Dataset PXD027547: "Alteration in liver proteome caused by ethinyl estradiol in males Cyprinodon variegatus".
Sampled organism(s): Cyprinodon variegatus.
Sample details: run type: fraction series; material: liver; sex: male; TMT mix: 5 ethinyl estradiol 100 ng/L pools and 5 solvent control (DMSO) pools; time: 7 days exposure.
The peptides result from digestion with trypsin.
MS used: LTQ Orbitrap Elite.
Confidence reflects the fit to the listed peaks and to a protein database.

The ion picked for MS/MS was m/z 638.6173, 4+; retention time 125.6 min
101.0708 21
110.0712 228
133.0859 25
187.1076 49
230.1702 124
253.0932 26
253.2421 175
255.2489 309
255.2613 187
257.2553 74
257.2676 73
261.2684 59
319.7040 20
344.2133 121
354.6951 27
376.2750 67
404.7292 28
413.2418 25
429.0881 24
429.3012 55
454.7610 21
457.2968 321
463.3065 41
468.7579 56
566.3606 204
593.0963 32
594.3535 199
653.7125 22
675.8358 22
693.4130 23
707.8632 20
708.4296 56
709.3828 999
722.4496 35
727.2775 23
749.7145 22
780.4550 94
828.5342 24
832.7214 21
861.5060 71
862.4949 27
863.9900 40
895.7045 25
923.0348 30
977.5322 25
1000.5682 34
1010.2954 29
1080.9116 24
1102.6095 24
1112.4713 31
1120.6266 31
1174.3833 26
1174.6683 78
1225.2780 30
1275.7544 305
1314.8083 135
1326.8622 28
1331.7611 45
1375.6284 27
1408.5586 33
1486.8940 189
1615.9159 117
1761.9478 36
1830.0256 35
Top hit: [TMT6plex]-NLHDVQEATALIRPAVMSK[TMT6plex] (near certain, 99%)
Formula: C106[13C]8H193N29[15N]2O32S; Theoretical neutral mass: 2550.4358 Da; Matched intensity: 56%; Bond coverage: 13 of 18; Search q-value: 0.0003; Order not shown by the fragments: A10-R13, P14-A15, V16-M17
Identified fragments:
101.0708 imm Q
110.0712 imm H
230.1702 cleaved tag
253.0932 HD internal
344.2133 b1
376.2750 y1
404.7292 b5²⁺
429.3012 a2
457.2968 b2
463.3065 y2
468.7579 b6²⁺
566.3606 a3
594.3535 b3
693.4130 y4
708.4296 y11²⁺
709.3828 b4
861.5060 y6
863.9900 y14-NH3²⁺
1000.5682 y7-NH3
1314.8083 y10
1486.8940 y12